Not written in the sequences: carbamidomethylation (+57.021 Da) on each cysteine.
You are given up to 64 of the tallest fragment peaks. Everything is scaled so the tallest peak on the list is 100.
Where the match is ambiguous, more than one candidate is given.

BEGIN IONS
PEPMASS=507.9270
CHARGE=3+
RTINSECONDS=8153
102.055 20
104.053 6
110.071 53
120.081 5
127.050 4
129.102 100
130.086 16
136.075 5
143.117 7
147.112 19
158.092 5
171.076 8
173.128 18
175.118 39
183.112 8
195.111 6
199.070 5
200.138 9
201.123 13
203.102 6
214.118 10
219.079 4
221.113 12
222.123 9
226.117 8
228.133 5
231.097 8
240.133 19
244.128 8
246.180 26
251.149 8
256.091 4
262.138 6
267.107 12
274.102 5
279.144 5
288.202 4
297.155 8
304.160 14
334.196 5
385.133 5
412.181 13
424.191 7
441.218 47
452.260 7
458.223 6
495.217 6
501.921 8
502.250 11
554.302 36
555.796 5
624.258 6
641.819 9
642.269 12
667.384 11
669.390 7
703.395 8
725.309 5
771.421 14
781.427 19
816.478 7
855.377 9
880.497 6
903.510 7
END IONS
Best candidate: (pyro)-QKGDTEVNLLHER
Est. probability: 99%
Lower-ranked matches: none
Matched intensity: 57%; Backbone bonds with an ion: 10 of 12; Observed mass: 1520.759 Da
Peak identities:
| m/z | ion |
|---|---|
| 175.118 | y1 |
| 304.160 | y2 |
| 441.218 | y3 |
| 221.113 | y3++ |
| 554.302 | y4 |
| 667.384 | y5 |
| 334.196 | y5++ |
| 781.427 | y6 |
| 880.497 | y7 |
| 555.796 | y9++ |
| 641.819 | y11++ |
| 240.133 | b2 |
| 297.155 | b3 |
| 412.181 | b4 |
| 642.269 | b6 |
| 855.377 | b8 |
| 158.092 | y1-NH3 |
| 424.191 | y3-NH3 |
| 222.123 | b2-H2O |
| 279.144 | b3-H2O |
| 495.217 | b5-H2O |
| 624.258 | b6-H2O |
| 501.921 | precursor-H2O+++ |
| 502.250 | precursor-NH3+++ |
| 200.138 | int. NL-CO |
| 203.102 | int. TE-CO |
| 214.118 | int. VN |
| 228.133 | int. NL |
| 231.097 | int. TE |
| 251.149 | int. LH |
| 256.091 | int. GDT-H2O |
| 267.107 | int. HE |
| 274.102 | int. GDT |
| 102.055 | imm E |
| 110.071 | imm H |
Likely interfering peptide: LSIDKVDVK (2+), giving y1 147.112, b2 201.123, y2 246.180, y6 703.395, b7 771.421, y7 816.478, y8 903.510

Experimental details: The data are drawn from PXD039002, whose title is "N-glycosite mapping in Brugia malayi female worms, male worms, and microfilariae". The specimen is from Brugia malayi. Recorded for this sample: material: whole worms; time: adult male; treatment: PNGase F deglycosylation in 18O water; extract: total tryptic peptides (no enrichment). Protease for the digest: trypsin. The spectra were recorded on Q Exactive.